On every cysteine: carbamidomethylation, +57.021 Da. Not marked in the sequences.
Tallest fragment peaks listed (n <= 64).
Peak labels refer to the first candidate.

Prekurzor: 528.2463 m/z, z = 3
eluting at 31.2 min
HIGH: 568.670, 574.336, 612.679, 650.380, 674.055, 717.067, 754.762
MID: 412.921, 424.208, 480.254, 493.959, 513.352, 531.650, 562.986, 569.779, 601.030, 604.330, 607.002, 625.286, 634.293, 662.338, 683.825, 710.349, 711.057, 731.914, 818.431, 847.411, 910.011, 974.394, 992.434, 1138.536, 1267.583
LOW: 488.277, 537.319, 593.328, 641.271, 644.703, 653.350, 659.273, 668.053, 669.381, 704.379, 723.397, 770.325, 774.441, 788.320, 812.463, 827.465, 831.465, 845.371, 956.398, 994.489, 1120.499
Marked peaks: 1138.536 y9; 625.286 y10-H2O++; 634.293 y10++; 569.779 y9++; 847.411 y6; 710.349 y5; 1267.583 y10; 480.254 y3; 424.208 y6++; 683.825 y11++; 1120.499 y9-H2O; 994.489 y7; 956.398 b9-H2O
Putative peptide: TDVEGSFHTEWFK
P(correct): 99%
Molecular formula: C73H99N17O23
Calculated monoisotopic mass: 1581.7100 Da
Precursor error: +4.5 ppm
Matched intensity: 19%
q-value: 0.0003
Organism: Arabidopsis thaliana
Neutral mass: 1581.717 Da
Residues whose order the peaks leave open: T1-D2, G5-S6, T9-E10, W11-K13

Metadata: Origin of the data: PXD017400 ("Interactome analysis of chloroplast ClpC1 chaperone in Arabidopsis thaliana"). Species: Arabidopsis thaliana. Sample conditions: material: rosette leaf, StrepTactin affinity eluate. The protease here was trypsin. MS/MS acquired on Q Exactive.